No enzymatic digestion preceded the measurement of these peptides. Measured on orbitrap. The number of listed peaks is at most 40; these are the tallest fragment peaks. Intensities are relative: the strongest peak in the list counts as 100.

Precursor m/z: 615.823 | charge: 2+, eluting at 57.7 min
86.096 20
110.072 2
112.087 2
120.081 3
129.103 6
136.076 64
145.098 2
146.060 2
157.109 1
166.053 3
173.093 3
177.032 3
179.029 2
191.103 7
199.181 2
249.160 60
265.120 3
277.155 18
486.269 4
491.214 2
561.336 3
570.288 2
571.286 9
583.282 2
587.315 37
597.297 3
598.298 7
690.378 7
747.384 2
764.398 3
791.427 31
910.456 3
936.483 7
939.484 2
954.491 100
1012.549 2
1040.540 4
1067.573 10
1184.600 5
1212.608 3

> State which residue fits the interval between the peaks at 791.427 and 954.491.
Here the gap is 163.064, a match for tyrosine (Y) with its residue mass of 163.063.

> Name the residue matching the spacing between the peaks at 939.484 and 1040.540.
The interval measures 101.056 and matches threonine (T), residue mass 101.048.

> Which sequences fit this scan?
YLYTERLTTA
Confidence: 0.99

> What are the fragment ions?
86.096: immonium L/I; 112.087: immonium R-17; 136.076: immonium Y; 173.093: y2-18; 191.103: y2; 249.160: a2; 265.120: int(YT); 277.155: b2; 561.336: y5; 690.378: y6; 791.427: y7; 936.483: y8-18; 939.484: b7; 954.491: y8; 1012.549: a8; 1040.540: b8; 1067.573: y9

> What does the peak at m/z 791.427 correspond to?
The annotation at m/z 791.427 is y7, which stands for the last 7 residues (TERLTTA), charge 1+.

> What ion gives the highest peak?
The ion y8 accounts for m/z 954.491: the last 8 residues (YTERLTTA), charge 1+.

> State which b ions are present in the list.
b2, b7 and b8.